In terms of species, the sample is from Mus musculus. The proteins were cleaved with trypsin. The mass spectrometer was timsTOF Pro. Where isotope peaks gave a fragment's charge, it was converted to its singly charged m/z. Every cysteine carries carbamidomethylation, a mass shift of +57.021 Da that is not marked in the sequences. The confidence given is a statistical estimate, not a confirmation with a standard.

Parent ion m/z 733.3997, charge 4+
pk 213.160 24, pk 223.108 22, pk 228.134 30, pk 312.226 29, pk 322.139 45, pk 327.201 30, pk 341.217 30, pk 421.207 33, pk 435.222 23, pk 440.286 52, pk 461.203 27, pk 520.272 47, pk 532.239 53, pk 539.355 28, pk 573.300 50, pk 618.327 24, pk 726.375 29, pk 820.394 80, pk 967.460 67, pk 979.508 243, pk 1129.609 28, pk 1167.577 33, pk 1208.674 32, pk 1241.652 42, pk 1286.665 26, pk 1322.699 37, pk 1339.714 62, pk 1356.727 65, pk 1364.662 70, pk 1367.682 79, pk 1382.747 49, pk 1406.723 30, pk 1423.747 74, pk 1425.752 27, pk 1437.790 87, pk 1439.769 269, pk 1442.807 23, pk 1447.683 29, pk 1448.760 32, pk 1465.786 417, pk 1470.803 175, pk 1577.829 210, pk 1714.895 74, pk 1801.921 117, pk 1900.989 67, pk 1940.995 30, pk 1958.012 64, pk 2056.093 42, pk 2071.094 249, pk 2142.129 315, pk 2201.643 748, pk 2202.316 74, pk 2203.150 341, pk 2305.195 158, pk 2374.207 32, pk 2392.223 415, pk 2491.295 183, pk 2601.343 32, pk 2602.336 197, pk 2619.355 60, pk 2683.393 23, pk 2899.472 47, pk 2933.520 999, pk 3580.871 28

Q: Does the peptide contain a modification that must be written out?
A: No modification to report.

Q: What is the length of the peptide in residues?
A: 27 residues.

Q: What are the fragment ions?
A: precursor++ (1465.786), y22 (2392.223), y20 (2142.129), y19 (2071.094), y18++ (979.508), y14 (1577.829), y24-NH3 (2602.336), y23 (2491.295), y21 (2305.195), y16 (1801.921), y7 (820.394), y12 (1367.682), y15 (1714.895), y8 (967.460), y17 (1900.989), y18 (1958.012), y24 (2619.355), b4 (440.286), y5 (520.272), int. SYA (322.139), int. VSYA (421.207), y10 (1167.577), y24-H2O (2601.343), y22-H2O (2374.207), int. VQV (327.201), int. LVQ (341.217), y18-NH3 (1940.995), int. VQ (228.134), b3 (312.226), b5 (539.355), b2 (213.160), int. SYAI (435.222)

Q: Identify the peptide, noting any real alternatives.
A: VLVQVSYAIGVSHPLSISIFHYGTSQK
ID confidence: very high, 99%
Other candidates: none

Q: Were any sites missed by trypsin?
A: Zero missed sites.

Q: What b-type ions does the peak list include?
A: b2, b3, b4 and b5.